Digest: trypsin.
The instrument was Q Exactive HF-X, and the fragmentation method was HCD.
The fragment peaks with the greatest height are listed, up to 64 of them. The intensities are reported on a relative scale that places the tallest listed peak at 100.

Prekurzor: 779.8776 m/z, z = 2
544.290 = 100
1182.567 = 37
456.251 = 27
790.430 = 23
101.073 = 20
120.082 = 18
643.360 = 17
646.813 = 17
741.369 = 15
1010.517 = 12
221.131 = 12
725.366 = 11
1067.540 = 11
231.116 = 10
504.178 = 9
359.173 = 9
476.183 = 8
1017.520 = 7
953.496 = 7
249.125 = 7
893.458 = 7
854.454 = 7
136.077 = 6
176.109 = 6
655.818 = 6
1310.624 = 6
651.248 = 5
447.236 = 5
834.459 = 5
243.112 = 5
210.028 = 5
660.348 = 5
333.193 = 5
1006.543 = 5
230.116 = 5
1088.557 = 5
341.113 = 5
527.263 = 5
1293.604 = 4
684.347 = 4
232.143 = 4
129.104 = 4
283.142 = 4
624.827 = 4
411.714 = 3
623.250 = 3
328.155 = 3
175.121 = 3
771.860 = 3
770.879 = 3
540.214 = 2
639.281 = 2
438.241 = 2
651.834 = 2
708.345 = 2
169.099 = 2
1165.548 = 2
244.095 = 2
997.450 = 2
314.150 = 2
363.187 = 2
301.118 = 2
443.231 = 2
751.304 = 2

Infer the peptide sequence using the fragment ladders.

The neutral mass of the precursor (m/z 779.8776, 2+) is 1557.741 Da.

With water plus a proton (19.018) as the starting point, the y ladder from the C-terminus reads:
y1 175.121: +156.103 = R
y2 232.143: +57.022 = G
y3 333.193: +101.050 = T
y4 447.236: +114.043 = N
y5 544.290: +97.054 = P
y6 643.360: +99.070 = V
y7 790.430: +147.070 = F
y8 953.496: +163.066 = Y
y9 1010.517: +57.021 = G
y10 1067.540: +57.023 = G
y11 1182.567: +115.027 = a mass that would fit D
y12 1310.624: +128.057 = Q
Remainder from the last y ion to MH+: 248.12 = a gap, perhaps F + T

Putting the steps together: {248.12}Q{115.027}GGYFVPNTGR. This is not a full sequence.

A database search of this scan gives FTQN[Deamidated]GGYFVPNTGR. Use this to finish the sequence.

The gap of 248.12 is FT, calculated 248.116.
The gap of 115.027 is N[Deamidated], calculated 115.027.
Peptide mass: 1557.721 Da (calculated).

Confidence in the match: 0.99
Interpreted peaks: 544.290 (y5), 1182.567 (y11), 790.430 (y7), 101.073 (immonium Q), 120.082 (immonium F), 643.360 (y6), 646.813 (y12-H2O(2+)), 1010.517 (y9), 221.131 (a2), 1067.540 (y10), 231.116 (b2-H2O), 359.173 (b3-H2O), 953.496 (y8), 249.125 (b2), 136.077 (immonium Y), 655.818 (y12(2+)), 1310.624 (y12), 447.236 (y4), 333.193 (y3), 230.116 (internal TQ), 527.263 (y5-NH3), 1293.604 (y12-NH3), 232.143 (y2), 175.121 (y1), 770.879 (precursor-H2O(2+)), 1165.548 (y11-NH3), 244.095 (internal QN[Deamidated]), 997.450 (b9-H2O), 301.118 (internal QN[Deamidated]G)